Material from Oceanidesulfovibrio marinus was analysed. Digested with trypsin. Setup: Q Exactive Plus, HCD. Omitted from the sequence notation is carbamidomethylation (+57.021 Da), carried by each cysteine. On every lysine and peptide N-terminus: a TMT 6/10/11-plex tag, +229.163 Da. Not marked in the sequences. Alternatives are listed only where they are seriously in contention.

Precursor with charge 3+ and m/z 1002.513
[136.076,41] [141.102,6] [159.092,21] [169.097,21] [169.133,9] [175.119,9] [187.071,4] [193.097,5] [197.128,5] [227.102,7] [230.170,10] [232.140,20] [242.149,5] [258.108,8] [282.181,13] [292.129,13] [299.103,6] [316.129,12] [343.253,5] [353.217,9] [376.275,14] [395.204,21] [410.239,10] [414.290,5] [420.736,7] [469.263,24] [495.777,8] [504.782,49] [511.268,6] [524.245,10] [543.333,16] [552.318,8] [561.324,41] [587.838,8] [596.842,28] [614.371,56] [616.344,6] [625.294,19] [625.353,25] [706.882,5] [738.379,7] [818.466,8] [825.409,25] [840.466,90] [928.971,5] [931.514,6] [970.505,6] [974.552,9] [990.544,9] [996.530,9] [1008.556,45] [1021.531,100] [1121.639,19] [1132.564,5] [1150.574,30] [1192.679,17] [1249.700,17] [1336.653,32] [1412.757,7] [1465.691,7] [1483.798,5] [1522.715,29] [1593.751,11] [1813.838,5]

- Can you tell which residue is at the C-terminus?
  Arginine, symbol R.

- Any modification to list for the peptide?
  The answer is no.

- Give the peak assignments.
  175.119 = y1, 232.140 = y2, 395.204 = y3, 524.245 = y4, 625.294 = y5, 738.379 = y6, 825.409 = y7, 1021.531 = y9, 511.268 = y9 2+, 1150.574 = y10, 1336.653 = y11, 1465.691 = y12, 1522.715 = y13, 1593.751 = y14, 1813.838 = y16, 343.253 = b1, 414.290 = b2, 543.333 = b3, 614.371 = b4, 840.466 = b6, 1008.556 = b8, 1121.639 = b9, 1192.679 = b10, 1249.700 = b11, 1412.757 = b12, 1483.798 = b13, 1132.564 = y10-H2O, 990.544 = b8-H2O, 141.102 = int AP-CO, 169.097 = int AP, 169.133 = int PV-CO, 187.071 = int GE, 197.128 = int PV, 227.102 = int PE, 242.149 = int LAG, 258.108 = int AGE, 282.181 = int PAL, 292.129 = int AGY, 316.129 = int EW, 353.217 = int PALA, 410.239 = int PALAG, 136.076 = immonium Y, 159.092 = immonium W, 230.170 = tag ion

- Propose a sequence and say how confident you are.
  * LAEAPEPALAGYAGEWEPVSLTEYGR (prob. 0.99)

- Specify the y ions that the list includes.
  y1, y2, y3, y4, y5, y6, y7, y9, y10, y11, y12, y13, y14 and y16.

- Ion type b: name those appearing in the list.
  b1, b2, b3, b4, b6, b8, b9, b10, b11, b12 and b13.

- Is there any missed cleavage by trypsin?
  None.